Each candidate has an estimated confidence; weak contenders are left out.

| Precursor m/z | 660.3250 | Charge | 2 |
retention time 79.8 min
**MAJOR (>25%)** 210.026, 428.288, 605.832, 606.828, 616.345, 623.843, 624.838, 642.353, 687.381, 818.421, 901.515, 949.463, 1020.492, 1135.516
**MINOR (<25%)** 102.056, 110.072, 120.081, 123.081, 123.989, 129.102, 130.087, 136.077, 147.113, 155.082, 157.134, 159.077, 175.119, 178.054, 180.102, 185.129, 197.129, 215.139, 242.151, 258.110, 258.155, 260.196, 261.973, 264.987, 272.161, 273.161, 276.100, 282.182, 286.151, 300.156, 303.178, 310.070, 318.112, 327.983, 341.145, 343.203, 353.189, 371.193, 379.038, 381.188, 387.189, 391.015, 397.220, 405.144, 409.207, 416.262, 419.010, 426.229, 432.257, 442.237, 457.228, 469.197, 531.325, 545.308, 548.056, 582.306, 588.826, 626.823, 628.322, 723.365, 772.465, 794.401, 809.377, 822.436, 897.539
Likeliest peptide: LADAMMAAELQR
Posterior probability: 99%
Modified residues: none | Bonds covered: 10 of 11 | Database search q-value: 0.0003 | Order not shown by the fragments: L1-A2
Peak assignments: y7 at 818.421 | y8 at 949.463 | y10 at 1135.516 | y6 at 687.381 | y9 at 1020.492 | y5 at 616.345 | b3 at 300.156 | y3 at 416.262 | y1 at 175.119 | b4 at 371.193 | y4 at 545.308 | b2 at 185.129 | ADA internal at 258.110 | a2 at 157.134 | a3 at 272.161 | LQ internal at 242.151 | y2-NH3 at 286.151 | DAM internal at 318.112 | y2 at 303.178 | Imm-E at 102.056

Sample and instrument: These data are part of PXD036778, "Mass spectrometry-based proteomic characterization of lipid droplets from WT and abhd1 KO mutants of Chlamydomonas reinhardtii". Species sampled: Chlamydomonas reinhardtii. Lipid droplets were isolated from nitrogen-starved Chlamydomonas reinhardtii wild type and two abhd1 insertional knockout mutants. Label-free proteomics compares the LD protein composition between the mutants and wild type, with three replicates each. Lipid droplets isolated by sucrose gradient flotation from French-press lysed N-starved cells, detergent and salt washed, trypsin digested, nanoLC-MS/MS on Q Exactive HF, label-free. Experimental condition: material: isolated lipid droplets; treatment: nitrogen starvation; genotype: wild type. Proteolysis: trypsin. The experiment used Q Exactive HF as its mass spectrometer.